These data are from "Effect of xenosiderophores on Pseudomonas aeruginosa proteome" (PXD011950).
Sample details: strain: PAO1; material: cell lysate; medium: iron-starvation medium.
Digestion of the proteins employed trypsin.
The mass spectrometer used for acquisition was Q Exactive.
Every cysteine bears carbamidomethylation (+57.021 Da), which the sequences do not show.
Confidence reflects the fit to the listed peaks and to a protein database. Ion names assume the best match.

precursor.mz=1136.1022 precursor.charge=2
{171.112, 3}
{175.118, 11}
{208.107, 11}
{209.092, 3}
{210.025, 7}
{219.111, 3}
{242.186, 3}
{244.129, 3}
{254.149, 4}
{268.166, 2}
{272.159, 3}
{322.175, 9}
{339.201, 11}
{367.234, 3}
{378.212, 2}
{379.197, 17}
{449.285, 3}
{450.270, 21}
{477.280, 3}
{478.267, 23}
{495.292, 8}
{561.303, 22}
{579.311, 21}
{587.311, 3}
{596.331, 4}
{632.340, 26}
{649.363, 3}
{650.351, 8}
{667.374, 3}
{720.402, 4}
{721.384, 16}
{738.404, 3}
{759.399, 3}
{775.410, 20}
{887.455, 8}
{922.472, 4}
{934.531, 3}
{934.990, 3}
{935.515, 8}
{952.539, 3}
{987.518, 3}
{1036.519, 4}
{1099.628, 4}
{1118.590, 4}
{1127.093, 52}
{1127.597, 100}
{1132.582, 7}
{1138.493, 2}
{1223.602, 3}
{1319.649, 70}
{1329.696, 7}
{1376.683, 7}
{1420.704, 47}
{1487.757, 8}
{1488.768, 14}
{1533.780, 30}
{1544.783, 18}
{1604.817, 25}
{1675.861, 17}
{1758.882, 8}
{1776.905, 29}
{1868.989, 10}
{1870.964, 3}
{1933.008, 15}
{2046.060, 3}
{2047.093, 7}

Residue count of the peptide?
Length: 21 residues.

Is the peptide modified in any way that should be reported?
Modifications to report: none.

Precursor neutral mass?
The value is 2270.190 Da, the product of (m/z − 1.00728) and 2.

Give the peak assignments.
175.118 is y_1 +R | 775.410 is y_7 | 922.472 is y_8 +F | 1036.519 is y_9 +N | 1319.649 is y_11 +PW | 1420.704 is y_12 +T | 1533.780 is y_13 +I | 1604.817 is y_14 +A | 1675.861 is y_15 +A | 1776.905 is y_16 +T | 1933.008 is y_18 +GV | 2046.060 is y_19 +I | 339.201 is b_3 +QPI | 495.292 is b_5 +GV | 596.331 is b_6 +T | 667.374 is b_7 +A | 738.404 is b_8 +A | 952.539 is b_10 +IT | 1758.882 is y_16-H2O | 208.107 is b_2-H2O | 209.092 is b_2-NH3 | 322.175 is b_3-NH3 | 378.212 is b_4-H2O | 379.197 is b_4-NH3 | 477.280 is b_5-H2O | 478.267 is b_5-NH3 | 579.311 is b_6-NH3 | 649.363 is b_7-H2O | 650.351 is b_7-NH3 | 720.402 is b_8-H2O | 721.384 is b_8-NH3 | 934.531 is b_10-H2O | 935.515 is b_10-NH3 | 1127.093 is p-H2O++ | 1127.597 is p-NH3++ | 171.112 is IG internal | 244.129 is TAA internal | 254.149 is VTA-H2O internal | 268.166 is PIG internal | 272.159 is VTA internal | 367.234 is PIGV internal

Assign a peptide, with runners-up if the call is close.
{"QPIGVTAAITPWNFPSAMITR": 0.99}